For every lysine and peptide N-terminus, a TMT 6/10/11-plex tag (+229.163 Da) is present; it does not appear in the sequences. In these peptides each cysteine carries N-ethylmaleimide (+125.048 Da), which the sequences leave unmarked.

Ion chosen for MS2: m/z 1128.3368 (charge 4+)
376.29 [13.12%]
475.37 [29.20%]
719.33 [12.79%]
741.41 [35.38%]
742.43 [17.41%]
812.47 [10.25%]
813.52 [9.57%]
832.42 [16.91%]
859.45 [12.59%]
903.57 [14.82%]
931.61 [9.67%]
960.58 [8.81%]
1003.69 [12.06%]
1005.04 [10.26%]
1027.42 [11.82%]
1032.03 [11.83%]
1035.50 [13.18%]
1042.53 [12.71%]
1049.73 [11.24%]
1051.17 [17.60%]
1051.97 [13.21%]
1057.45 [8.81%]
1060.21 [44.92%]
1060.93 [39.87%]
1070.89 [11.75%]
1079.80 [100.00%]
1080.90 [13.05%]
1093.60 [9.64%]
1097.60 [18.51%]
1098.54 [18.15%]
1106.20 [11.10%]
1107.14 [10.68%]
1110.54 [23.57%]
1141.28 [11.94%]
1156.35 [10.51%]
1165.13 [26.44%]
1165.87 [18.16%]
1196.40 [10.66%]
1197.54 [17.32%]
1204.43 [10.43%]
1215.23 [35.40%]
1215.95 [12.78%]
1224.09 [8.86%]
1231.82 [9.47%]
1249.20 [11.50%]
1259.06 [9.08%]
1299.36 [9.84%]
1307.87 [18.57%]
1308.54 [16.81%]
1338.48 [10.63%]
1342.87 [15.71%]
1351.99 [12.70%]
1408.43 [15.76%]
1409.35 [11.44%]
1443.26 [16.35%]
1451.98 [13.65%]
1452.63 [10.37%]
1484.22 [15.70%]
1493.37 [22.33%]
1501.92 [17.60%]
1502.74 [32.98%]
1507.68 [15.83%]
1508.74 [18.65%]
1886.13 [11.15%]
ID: TDQGLDEEGEDERSAGSLPLVSVSLSTPLTVADVAPHMK with an M+1 precursor, probability 0.65; TDQ(deam)GLDEEGEDERSAGSLPLVSVSLSTPLTVADVAPHMK, probability 0.10
Neutral mass: 4509.318 Da (M+1 peak)
Explained peaks (top candidate):
376.29 y1
741.41 y4
812.47 y5
1097.60 y8
1507.68 y12
859.45 b6
931.61 b15²⁺
1003.69 b17²⁺
1060.21 b18²⁺
1165.13 b20²⁺
1307.87 b23²⁺
1501.92 b27²⁺
1249.20 b22-H2O²⁺
1196.40 y21²⁺ or y9
742.43 y4 13C

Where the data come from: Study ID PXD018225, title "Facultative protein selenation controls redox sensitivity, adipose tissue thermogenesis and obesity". Material from Mus musculus was analysed. Protein cleavage by trypsin. MS instrument: LTQ Orbitrap Velos | fragmentation: CID. MS2 resolution: low (0.5 m/z tolerance).